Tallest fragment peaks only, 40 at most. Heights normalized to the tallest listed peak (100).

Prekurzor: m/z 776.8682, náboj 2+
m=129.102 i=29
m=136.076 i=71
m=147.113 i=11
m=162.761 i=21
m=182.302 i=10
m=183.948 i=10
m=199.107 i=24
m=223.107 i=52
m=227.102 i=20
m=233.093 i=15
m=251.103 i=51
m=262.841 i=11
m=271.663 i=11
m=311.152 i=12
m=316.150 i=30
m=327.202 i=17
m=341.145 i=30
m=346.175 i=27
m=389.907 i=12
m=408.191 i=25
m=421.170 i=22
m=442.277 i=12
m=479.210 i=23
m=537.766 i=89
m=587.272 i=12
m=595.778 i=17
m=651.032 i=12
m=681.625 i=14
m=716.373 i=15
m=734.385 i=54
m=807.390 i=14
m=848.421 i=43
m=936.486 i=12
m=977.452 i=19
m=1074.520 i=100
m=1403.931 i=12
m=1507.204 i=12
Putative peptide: YSLDPENPTKSC[Propionamide]K (prob. 0.75) / another sequence or form (prob. 0.25)
Identified fragments:
m=129.102 i=29 (y1-H2O)
m=136.076 i=71 (imm Y)
m=147.113 i=11 (y1)
m=162.761 i=21 (?)
m=182.302 i=10 (?)
m=183.948 i=10 (?)
m=199.107 i=24 (int PT)
m=223.107 i=52 (a2)
m=227.102 i=20 (int PE)
m=233.093 i=15 (b2-H2O)
m=251.103 i=51 (b2)
m=262.841 i=11 (?)
m=271.663 i=11 (?)
m=311.152 i=12 (?)
m=316.150 i=30 (int SLD)
m=327.202 i=17 (int PTK)
m=341.145 i=30 (int PEN)
m=346.175 i=27 (b3-H2O)
m=389.907 i=12 (?)
m=408.191 i=25 (y3)
m=421.170 i=22 (?)
m=442.277 i=12 (?)
m=479.210 i=23 (b4)
m=537.766 i=89 (y9^2)
m=587.272 i=12 (?)
m=595.778 i=17 (?)
m=651.032 i=12 (?)
m=681.625 i=14 (?)
m=716.373 i=15 (y6-H2O)
m=734.385 i=54 (y6)
m=807.390 i=14 (?)
m=848.421 i=43 (y7)
m=936.486 i=12 (?)
m=977.452 i=19 (?)
m=1074.520 i=100 (y9)
m=1403.931 i=12 (?)
m=1507.204 i=12 (?)

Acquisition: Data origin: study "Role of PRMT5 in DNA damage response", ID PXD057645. Derived from Homo sapiens. The proteins underwent trypsin digestion. MS/MS on Orbitrap Exploris 240, fragmentation by HCD.